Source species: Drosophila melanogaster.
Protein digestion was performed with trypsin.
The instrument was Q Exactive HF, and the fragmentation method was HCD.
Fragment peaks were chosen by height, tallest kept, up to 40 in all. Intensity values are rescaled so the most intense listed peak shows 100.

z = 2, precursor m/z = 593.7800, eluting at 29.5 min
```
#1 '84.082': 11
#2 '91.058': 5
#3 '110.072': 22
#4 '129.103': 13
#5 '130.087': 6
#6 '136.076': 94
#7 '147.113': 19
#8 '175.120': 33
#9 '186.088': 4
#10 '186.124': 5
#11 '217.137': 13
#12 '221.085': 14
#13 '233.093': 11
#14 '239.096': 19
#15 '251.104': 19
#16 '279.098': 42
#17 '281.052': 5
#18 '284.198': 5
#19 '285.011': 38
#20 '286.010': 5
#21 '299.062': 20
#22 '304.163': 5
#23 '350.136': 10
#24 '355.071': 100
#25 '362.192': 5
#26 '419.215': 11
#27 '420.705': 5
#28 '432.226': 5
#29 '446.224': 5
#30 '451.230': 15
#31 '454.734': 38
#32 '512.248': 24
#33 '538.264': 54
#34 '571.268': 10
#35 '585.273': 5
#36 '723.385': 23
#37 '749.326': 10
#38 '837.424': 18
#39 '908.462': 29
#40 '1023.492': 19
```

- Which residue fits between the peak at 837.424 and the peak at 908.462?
  Observed difference: 71.038. Matching residue: alanine (A). Residue mass: 71.037.

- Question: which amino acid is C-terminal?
  Arginine (R)

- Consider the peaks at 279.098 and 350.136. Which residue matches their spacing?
  Measured gap 71.038 versus residue mass 71.037: a match to alanine (A).

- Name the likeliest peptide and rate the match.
    YDANK[+57.0215]SFER (90%)

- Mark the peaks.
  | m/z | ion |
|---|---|
| 175.120 | y1 |
| 304.163 | y2 |
| 451.230 | y3 |
| 538.264 | y4 |
| 723.385 | y5 |
| 362.192 | y5²⁺ |
| 837.424 | y6 |
| 419.215 | y6²⁺ |
| 908.462 | y7 |
| 454.734 | y7²⁺ |
| 1023.492 | y8 |
| 512.248 | y8²⁺ |
| 279.098 | b2 |
| 350.136 | b3 |
| 446.224 | y7-NH3²⁺ |
| 251.104 | a2 |
| 186.088 | AN internal |
| 136.076 | immonium Y |

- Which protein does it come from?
  Cyclope, isoform A (cype, Q9VMS1), residues 59 to 67.

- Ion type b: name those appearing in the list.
  b2 and b3.

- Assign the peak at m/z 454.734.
  Identity of m/z 454.734: y7²⁺ - the last 7 residues (ANKSFER), charge 2+.